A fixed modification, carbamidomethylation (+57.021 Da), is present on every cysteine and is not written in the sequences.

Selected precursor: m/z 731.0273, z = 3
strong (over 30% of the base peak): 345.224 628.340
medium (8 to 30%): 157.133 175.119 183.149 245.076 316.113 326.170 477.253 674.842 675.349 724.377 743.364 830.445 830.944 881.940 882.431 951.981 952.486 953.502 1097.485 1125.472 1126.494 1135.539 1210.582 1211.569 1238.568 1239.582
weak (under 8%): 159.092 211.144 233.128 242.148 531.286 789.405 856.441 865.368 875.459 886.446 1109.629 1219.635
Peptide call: EDAIWEVPYLPIDPADIGR with a sodium ion in place of a proton (+21.982 Da); the site is not settled
Confidence in the match: fairly confident, 90%
Could also be: n/a
Source protein: 2-isopropylmalate synthase (leuA, Q9HXK5)
Organism: Pseudomonas aeruginosa
Ions assigned: [(175.119, "y1+"), (345.224, "y3+"), (531.286, "y5+"), (628.340, "y6+"), (743.364, "y7+"), (856.441, "y8+"), (953.502, "y9+"), (477.253, "y9++"), (881.940, "y15++"), (245.076, "b2+"), (316.113, "b3+"), (865.368, "b7+"), (1125.472, "b9+"), (1238.568, "b10+"), (1097.485, "a9+"), (183.149, "internal-LP-CO"), (211.144, "internal-LP"), (326.170, "internal-PID"), (159.092, "imm. W"), (1239.582, "b10+ isotope")]

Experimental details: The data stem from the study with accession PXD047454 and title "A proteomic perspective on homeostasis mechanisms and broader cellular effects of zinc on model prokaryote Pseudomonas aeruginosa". The sample material stems from Pseudomonas aeruginosa PAO1. The sample: material: cells; medium: M9 minimal medium; time: 16 h (mid-log phase). Enzyme used for proteolysis: trypsin. MS used: Q Exactive.